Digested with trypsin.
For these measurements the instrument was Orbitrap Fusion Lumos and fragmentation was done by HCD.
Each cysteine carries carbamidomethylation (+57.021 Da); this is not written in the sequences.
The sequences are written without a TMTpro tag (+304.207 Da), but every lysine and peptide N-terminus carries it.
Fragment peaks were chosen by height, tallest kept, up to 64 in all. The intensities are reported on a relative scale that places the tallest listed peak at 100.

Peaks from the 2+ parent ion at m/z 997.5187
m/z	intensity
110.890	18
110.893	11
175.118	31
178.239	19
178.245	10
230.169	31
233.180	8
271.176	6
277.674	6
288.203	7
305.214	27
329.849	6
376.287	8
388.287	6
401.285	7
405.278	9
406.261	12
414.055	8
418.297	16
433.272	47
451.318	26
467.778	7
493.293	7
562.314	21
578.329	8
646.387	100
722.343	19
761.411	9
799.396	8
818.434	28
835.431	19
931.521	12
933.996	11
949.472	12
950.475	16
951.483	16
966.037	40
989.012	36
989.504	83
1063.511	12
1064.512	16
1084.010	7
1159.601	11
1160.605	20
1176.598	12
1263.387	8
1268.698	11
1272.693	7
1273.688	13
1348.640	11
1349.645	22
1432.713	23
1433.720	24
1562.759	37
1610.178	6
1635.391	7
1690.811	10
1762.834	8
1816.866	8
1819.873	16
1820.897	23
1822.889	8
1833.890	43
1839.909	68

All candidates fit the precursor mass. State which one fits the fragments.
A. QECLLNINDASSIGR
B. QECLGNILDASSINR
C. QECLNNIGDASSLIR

Answer: C

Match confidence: 99%
Fragment matches: y1 = 175.118 | y2-NH3 = 271.176 | y2 = 288.203 | whole tag = 305.214 | y3 = 401.285 | a1 = 405.278 | b1 = 433.272 | b2 = 562.314 | y6 = 646.387 | b3 = 722.343 | y7 = 761.411 | y8 = 818.434 | b4 = 835.431 | y9 = 931.521 | b5 = 949.472 | precursor-NH3++ = 989.012 | b6 = 1063.511 | y11 = 1159.601 | b7 = 1176.598 | y12 = 1272.693 | b9 = 1348.640 | y13 = 1432.713 | y13 M+1 = 1433.720